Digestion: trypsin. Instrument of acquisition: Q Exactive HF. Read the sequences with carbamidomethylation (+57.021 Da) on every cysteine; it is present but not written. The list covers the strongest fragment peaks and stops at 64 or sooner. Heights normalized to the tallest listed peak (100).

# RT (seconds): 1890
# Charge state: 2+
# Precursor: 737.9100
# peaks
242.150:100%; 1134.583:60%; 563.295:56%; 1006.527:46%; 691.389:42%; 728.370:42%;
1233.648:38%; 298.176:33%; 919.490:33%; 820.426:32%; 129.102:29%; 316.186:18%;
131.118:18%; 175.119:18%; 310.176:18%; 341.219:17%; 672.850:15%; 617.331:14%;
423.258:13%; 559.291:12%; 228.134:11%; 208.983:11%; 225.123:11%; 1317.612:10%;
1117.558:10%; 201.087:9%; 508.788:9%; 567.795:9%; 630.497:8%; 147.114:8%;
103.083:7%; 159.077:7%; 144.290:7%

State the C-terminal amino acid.
Arginine, R.

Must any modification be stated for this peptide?
No, there is none to report.

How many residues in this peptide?
Its length is 12 residues.

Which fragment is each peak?
175.119 [y(1)] | 225.123 [b(2)-NH3] | 228.134 [internal QV] | 242.150 [b(2)] | 341.219 [b(3)] | 559.291 [y(9)-NH3++] | 563.295 [y(4)] | 567.795 [y(9)++] | 617.331 [y(10)++] | 672.850 [y(11)-NH3++] | 691.389 [y(5)] | 820.426 [y(6)] | 919.490 [y(7)] | 1006.527 [y(8)] | 1117.558 [y(9)-NH3] | 1134.583 [y(9)] | 1233.648 [y(10)]

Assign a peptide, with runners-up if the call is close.
LQVQSVEKPQYR (90%)

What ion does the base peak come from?
m/z 242.150: b(2), the first 2 residues (LQ), charge 1+.

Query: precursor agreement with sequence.
Theoretical m/z 737.9043; mass error +7.8 ppm.

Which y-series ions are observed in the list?
y1, y4, y5, y6, y7, y8, y9 and y10.